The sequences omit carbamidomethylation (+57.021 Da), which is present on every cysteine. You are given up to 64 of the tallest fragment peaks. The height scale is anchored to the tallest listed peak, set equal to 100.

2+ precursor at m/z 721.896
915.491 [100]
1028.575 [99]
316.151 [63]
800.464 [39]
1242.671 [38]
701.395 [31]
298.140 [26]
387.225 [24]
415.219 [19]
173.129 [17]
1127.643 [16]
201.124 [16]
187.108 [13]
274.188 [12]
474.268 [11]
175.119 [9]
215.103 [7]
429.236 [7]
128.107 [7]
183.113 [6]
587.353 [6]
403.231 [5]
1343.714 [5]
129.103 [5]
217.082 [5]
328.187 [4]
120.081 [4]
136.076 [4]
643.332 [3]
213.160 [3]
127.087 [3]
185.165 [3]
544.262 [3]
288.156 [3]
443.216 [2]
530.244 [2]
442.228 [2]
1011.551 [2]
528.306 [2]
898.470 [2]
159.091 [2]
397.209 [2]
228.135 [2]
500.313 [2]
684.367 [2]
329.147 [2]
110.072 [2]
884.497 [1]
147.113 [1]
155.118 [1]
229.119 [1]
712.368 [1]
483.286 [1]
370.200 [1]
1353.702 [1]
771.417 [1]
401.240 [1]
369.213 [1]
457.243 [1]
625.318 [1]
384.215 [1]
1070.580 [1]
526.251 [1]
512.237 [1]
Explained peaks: y1 = 175.119; y2 = 274.188; y3 = 403.231; y4 = 474.268; y5 = 587.353; y6 = 701.395; y7 = 800.464; y8 = 915.491; y9 = 1028.575; y10 = 1127.643; y11 = 1242.671; y12 = 1343.714; b2 = 201.124; b3 = 316.151; b4 = 415.219; b5 = 528.306; b6 = 643.332; y4-NH3 = 457.243; y6-NH3 = 684.367; y8-NH3 = 898.470; y9-NH3 = 1011.551; b2-H2O = 183.113; b3-H2O = 298.140; b4-H2O = 397.209; b6-H2O = 625.318; a2 = 173.129; a3 = 288.156; a4 = 387.225; a5 = 500.313; int. VI-CO = 185.165; int. DV-CO = 187.108; int. VI = 213.160; int. DV = 215.103; int. TD = 217.082; int. NI = 228.135; int. ID = 229.119; int. DVI = 328.187; int. DVN = 329.147; int. TDVI = 429.236; int. IDVN = 442.228; int. DVID = 443.216
Assignment: VTDVIDVNIAEVR (99%)
Mods: none; Chemical formula: C62H107N17O22; Calculated monoisotopic mass: 1441.7777 Da; Share of listed intensity explained: 93%; Protein: Exoribonuclease 2 (rnb, A0A7H8UG99); Residues: 620-632; Observed mass: 1441.777 Da; Order not shown by the fragments: none

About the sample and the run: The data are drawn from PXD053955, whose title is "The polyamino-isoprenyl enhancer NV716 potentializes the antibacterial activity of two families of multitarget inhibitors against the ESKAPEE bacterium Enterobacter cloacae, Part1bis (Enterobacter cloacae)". Organism(s): Enterobacter cloacae. Sample details: strain: ATCC 23355; material: cell lysate; extract: streptavidin enrichment of click-labelled proteins. Proteins were subjected to digestion with trypsin. Mass spectrometer: Q Exactive Plus. Peaks come from MaxQuant's processed lists, in which most multiply charged fragments are given as 1+.